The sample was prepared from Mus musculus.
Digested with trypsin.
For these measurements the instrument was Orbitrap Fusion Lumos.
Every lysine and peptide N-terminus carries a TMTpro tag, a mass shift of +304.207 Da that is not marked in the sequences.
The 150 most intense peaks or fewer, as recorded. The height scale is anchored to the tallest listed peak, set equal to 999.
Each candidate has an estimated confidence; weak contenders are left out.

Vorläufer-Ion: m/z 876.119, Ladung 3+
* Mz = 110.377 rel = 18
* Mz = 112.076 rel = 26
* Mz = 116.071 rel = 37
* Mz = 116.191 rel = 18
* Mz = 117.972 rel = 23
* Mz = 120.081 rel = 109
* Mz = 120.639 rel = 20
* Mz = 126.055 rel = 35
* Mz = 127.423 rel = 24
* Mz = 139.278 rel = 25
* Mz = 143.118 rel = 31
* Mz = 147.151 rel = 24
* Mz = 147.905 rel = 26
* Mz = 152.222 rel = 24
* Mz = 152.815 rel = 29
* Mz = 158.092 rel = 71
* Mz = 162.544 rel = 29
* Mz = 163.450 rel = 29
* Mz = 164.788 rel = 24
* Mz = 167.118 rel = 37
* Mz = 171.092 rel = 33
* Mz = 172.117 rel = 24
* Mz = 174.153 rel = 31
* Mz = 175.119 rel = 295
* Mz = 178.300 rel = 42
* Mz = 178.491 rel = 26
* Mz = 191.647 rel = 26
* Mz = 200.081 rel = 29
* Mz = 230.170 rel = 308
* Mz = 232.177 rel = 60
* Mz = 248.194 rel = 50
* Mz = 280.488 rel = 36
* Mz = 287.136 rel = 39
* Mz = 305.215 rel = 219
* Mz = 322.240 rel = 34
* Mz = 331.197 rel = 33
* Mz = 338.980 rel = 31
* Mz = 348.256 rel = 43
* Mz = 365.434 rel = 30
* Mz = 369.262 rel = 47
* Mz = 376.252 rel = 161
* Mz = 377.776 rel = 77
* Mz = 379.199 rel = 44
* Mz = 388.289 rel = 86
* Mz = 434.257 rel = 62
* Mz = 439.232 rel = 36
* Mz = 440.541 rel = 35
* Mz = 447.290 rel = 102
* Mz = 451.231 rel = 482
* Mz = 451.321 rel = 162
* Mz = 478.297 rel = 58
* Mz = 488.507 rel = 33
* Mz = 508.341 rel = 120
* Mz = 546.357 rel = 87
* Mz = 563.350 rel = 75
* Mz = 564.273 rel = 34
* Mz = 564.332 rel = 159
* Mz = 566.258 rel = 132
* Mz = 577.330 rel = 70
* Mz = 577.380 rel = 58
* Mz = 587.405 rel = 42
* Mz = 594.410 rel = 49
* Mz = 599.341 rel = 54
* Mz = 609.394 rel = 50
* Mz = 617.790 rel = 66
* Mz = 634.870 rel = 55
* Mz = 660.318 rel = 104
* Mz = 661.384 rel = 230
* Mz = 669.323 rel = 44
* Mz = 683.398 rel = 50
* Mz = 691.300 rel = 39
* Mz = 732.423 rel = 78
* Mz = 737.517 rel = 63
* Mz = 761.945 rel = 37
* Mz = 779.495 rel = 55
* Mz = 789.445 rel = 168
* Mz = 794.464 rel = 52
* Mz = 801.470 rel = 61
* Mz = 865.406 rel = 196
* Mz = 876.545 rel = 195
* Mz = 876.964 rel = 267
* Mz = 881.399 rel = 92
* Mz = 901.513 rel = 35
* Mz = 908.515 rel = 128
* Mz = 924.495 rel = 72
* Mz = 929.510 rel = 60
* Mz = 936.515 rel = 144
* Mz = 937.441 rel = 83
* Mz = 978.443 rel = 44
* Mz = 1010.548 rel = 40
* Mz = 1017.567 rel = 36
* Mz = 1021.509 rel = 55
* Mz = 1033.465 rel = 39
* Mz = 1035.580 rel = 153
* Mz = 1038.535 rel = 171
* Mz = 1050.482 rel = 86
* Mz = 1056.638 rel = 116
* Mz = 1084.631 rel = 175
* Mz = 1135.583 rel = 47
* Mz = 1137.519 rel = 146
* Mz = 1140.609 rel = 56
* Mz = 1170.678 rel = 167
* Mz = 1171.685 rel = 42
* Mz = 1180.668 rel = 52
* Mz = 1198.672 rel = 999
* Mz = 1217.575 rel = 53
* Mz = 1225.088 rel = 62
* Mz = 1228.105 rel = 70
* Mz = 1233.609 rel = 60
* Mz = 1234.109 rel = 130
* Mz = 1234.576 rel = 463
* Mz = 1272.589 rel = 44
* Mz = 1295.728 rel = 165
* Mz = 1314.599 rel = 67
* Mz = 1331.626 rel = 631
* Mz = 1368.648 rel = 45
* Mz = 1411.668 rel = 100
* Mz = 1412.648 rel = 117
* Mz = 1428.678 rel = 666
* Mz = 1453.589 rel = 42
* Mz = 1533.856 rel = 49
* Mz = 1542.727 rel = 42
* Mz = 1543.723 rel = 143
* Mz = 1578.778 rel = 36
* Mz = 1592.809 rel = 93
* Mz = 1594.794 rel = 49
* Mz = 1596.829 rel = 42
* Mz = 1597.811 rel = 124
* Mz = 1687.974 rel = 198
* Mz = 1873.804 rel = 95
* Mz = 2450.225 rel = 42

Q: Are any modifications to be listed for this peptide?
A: Yes, the peptide bears dioxidation on W2.

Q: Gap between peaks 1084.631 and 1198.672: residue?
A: The residue mass of asparagine (N) is 114.043, which matches the gap of 114.041.

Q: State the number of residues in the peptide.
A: Residue count: 17.

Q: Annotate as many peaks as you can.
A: 175.119 y1 +R, 451.231 y3 +FE, 566.258 y4 +D, 865.406 y7 +GLE, 1050.482 y9 +NA, 1137.519 y10 +S, 1234.576 y11 +P, 617.790 y11^2, 1331.626 y12 +P, 1428.678 y13 +P, 1542.727 y14 +N, 737.517 b1 +K, 369.262 b1^2, 478.297 b2^2 +W(diox), 1084.631 b3 +E, 1198.672 b4 +N, 1295.728 b5 +P, 158.092 y1-17, 287.136 y2-17, 1033.465 y9-17, 1314.599 y12-17, 1180.668 b4-18, 1056.638 a3, 1170.678 a4, 379.199 internal PPPS, 120.081 imm F, 305.215 tag ion, 1171.685 a4 13C

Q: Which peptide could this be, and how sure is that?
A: KW(diox)ENPPPSNAGLEDFER [90%]

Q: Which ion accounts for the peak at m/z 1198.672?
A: Ion b4 is the peak at m/z 1198.672: the first 4 residues (KWEN), charge 1+.